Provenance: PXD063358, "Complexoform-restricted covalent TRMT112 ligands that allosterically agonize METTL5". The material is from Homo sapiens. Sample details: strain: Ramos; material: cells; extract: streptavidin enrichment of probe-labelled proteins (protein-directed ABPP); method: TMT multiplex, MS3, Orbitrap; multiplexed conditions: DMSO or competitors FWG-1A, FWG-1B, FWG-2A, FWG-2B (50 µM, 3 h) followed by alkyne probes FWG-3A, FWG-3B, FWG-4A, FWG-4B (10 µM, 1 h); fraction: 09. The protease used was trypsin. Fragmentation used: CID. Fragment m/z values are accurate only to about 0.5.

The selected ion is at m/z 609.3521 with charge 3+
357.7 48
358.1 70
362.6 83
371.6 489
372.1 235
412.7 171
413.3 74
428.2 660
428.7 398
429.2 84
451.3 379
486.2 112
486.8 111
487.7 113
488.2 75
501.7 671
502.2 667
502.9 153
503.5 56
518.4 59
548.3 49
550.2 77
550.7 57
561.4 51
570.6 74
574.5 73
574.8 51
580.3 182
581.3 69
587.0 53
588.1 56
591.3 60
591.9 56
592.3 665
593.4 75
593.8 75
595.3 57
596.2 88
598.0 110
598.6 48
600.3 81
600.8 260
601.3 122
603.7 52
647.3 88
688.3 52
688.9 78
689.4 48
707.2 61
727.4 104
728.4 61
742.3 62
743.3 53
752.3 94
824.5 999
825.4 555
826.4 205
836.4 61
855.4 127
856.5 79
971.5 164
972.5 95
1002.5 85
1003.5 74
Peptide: (tmtpro)-TIPAHFFQEK(tmtpro), 0.90
PTMs: a TMTpro tag on the N-terminus and a TMTpro tag on K10 | Calculated monoisotopic mass: 1825.0384 Da | Precursor mass error: -2.1 ppm | Intensity explained: 42% | Backbone bonds with an ion: 4 of 9 | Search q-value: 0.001 | Protein: Lengsin (LGSN, Q5TDP6) | Position in protein: 103-112
Peak assignments:
m/z 824.5: b5
m/z 501.7: y5(2+)
m/z 428.2: y4(2+)
m/z 825.4: b5 M+1
m/z 451.3: y1
m/z 580.3: y2
m/z 412.7: b5(2+)
m/z 971.5: b6
m/z 855.4: y4
m/z 486.2: b6(2+)
m/z 972.5: b6 M+1
m/z 1002.5: y5
m/z 856.5: y4 M+1
m/z 581.3: y2 M+1